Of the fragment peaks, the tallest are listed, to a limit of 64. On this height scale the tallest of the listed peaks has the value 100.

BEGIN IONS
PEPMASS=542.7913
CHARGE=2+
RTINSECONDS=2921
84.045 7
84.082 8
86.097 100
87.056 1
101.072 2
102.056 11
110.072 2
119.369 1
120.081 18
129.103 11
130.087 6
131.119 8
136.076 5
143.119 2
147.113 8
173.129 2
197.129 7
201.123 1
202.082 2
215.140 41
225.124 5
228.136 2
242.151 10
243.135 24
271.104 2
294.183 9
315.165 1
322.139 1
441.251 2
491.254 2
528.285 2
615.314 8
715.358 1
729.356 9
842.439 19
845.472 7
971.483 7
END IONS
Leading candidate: LELNSSFFK (prob. 0.99)
Modifications: none
Molecular formula: C51H77N11O15
Precursor mass error: +7.4 ppm
Matched intensity: 85%
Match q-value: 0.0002
Organism: Dictyostelium discoideum
Observed mass: 1083.568 Da
Residues the ladder does not order: none
Marked peaks: y1 at 147.113, y2 at 294.183, y3 at 441.251, y4 at 528.285, y5 at 615.314, y6 at 729.356, y7 at 842.439, y8 at 971.483, b2 at 243.135, y1-H2O at 129.103, y1-NH3 at 130.087, b2-H2O at 225.124, a2 at 215.140, internal NS at 202.082, internal LN at 228.136, internal LNS at 315.165, internal SSF at 322.139, imm(E-H2O) at 84.045, imm(K-NH3) at 84.082, imm(L/I) at 86.097, imm(N) at 87.056, imm(E) at 102.056, imm(F) at 120.081

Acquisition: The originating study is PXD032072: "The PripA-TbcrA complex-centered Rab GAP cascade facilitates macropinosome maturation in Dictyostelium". Species: Dictyostelium discoideum. Protein digestion was performed with trypsin. MS/MS on Q Exactive, fragmentation by HCD.